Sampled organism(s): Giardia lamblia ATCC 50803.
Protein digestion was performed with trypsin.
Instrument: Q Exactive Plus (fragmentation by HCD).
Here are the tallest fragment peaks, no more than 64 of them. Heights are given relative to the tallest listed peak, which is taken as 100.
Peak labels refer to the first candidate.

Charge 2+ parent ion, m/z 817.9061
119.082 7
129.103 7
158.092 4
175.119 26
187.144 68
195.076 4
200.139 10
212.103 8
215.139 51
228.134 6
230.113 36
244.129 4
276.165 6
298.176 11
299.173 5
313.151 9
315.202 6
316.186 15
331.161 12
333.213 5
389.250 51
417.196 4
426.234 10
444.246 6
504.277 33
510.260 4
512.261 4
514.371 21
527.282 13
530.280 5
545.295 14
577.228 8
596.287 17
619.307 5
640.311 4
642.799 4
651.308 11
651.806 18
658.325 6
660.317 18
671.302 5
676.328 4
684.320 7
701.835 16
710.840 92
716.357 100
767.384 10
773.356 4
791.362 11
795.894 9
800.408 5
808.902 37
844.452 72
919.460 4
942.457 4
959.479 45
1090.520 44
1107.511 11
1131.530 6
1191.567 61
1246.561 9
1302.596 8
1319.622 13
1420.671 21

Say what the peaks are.
175.119 y1+ | 276.165 y2+ | 389.250 y3+ | 504.277 y4+ | 619.307 y5+ | 716.357 y6+ | 844.452 y7+ | 959.479 y8+ | 1090.520 y9+ | 1191.567 y10+ | 596.287 y10++ | 1319.622 y11+ | 660.317 y11++ | 1420.671 y12+ | 710.840 y12++ | 767.384 y13++ | 215.139 b2+ | 316.186 b3+ | 444.246 b4+ | 545.295 b5+ | 676.328 b6+ | 791.362 b7+ | 919.460 b8+ | 1131.530 b10+ | 1246.561 b11+ | 158.092 y1-NH3+ | 942.457 y8-NH3+ | 1302.596 y11-NH3+ | 651.308 y11-H2O++ | 651.806 y11-NH3++ | 701.835 y12-H2O++ | 298.176 b3-H2O+ | 426.234 b4-H2O+ | 527.282 b5-H2O+ | 658.325 b6-H2O+ | 773.356 b7-H2O+ | 187.144 a2+ | 808.902 parent-H2O++ | 212.103 internal TQ-H2O | 230.113 internal TQ | 244.129 internal DK | 313.151 internal TQT-H2O | 331.161 internal TQT

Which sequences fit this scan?
  TLTQTMDKPDDLTR (99%)

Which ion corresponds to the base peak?
Identity of m/z 716.357: y6+ - the last 6 residues (PDDLTR), charge 1+.

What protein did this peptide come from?
Giardin subunit beta (P15518, Giardia intestinalis), residues 9 to 22; the same sequence is also encoded elsewhere (other genes: 6).

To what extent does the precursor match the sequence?
Theoretical m/z 817.9063; mass error -0.3 ppm.